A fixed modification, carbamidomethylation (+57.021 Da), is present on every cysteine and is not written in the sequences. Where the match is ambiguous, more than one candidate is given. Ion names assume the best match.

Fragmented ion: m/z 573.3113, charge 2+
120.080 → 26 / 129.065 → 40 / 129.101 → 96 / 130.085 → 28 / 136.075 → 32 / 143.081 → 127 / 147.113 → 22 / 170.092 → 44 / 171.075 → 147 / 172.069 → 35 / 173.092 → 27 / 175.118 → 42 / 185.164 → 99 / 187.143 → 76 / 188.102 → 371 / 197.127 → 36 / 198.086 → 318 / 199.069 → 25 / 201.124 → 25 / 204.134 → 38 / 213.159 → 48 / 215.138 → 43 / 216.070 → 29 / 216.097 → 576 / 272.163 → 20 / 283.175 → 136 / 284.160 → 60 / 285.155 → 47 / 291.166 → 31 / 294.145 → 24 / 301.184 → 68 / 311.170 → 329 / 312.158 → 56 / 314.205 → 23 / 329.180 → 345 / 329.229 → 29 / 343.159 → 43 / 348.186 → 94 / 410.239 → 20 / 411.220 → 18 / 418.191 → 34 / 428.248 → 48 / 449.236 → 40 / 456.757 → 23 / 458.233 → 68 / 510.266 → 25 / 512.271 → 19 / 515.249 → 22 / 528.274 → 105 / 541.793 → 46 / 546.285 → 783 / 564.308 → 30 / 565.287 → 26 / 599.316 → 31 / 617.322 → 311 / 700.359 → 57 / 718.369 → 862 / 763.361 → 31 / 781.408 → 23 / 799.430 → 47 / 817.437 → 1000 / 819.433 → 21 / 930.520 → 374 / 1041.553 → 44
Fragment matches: 147.113 is y1 | 204.134 is y2 | 291.166 is y3 | 348.186 is y4 | 449.236 is y5 | 546.285 is y6 | 617.322 is y7 | 718.369 is y8 | 817.437 is y9 | 930.520 is y10 | 216.097 is b2 | 329.180 is b3 | 428.248 is b4 | 129.101 is y1-H2O | 130.085 is y1-NH3 | 528.274 is y6-H2O | 599.316 is y7-H2O | 700.359 is y8-H2O | 799.430 is y9-H2O | 456.757 is y10-H2O^2 | 198.086 is b2-H2O | 199.069 is b2-NH3 | 311.170 is b3-H2O | 312.158 is b3-NH3 | 410.239 is b4-H2O | 411.220 is b4-NH3 | 512.271 is b5-NH3 | 781.408 is b8-NH3 | 188.102 is a2 | 301.184 is a3 | 564.308 is precursor-H2O^2 | 173.092 is internal TA | 185.164 is internal IV-CO | 187.143 is internal TI-CO | 197.127 is internal TI-H2O | 201.124 is internal VT | 213.159 is internal IV | 215.138 is internal TI | 314.205 is internal TIV | 343.159 is internal PTGS
Possible peptides: {"NTIVTAPTGSGK": "99%"}
Formula: C48H84N14O18; Precursor error: -0.7 ppm; Share of listed intensity explained: 85%; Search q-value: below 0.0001; Source protein: Dicer-related helicase (drh-1, G5EDI8); Location: 309-320; Species: Caenorhabditis elegans; Precursor neutral mass: 1144.608 Da; Order taken from the database: N1-T2

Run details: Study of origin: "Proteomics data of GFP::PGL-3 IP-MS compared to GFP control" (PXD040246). The material is from Caenorhabditis elegans. Recorded for this sample: material: embryos; treatment: heat stress (26 °C); extract: GFP-Trap immunoprecipitation. Protease for the digest: trypsin. Setup: Orbitrap Exploris 480, HCD.